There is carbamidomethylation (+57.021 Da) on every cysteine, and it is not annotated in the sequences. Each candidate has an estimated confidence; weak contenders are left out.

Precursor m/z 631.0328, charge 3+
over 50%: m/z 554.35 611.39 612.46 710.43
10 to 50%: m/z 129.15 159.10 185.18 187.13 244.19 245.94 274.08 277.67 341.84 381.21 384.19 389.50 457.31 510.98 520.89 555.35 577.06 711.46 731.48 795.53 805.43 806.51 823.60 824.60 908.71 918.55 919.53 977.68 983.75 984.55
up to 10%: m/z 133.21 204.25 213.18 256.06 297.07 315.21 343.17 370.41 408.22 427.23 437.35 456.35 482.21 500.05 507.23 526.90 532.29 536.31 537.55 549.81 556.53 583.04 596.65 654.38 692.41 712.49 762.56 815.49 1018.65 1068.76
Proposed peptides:
1) ANKLTGPILCLVGPPGVGK (very strong, 99%)
Modifications: only the fixed ones
Formula: C85H147N23O23S
Calculated mass: 1890.0761 Da
Matched intensity: 50%
Cleavages seen: 10 of 18
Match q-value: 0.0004
Observed mass: 1890.077 Da
Order not fixed by the main ion series: A1-L4, T5-P7, P15-V17, G18-K19
Fragment matches: {"129.15": "y1-H2O+", "187.13": "y2-NH3+", "204.25": "y2+", "277.67": "y6++", "341.84": "b7++", "427.23": "b4+", "457.31": "y5+", "536.31": "y6-H2O+", "554.35": "y6+", "555.35": "y6+ isotope", "611.39": "y7+", "612.46": "y7+ isotope", "692.41": "y8-H2O+", "710.43": "y8+", "711.46": "y8+ isotope", "795.53": "b8+", "823.60": "y9+", "908.71": "b9+", "1068.76": "b10+"}

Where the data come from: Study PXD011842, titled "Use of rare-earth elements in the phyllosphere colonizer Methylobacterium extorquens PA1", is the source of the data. Origin (species): Methylorubrum extorquens PA1. Experimental condition: strain: PA1; material: bacterial cells. Cleaved with trypsin. The peptide ions were fragmented by HCD; the mass spectrometer was Orbitrap Fusion. MS2 resolution: low (0.5 m/z tolerance).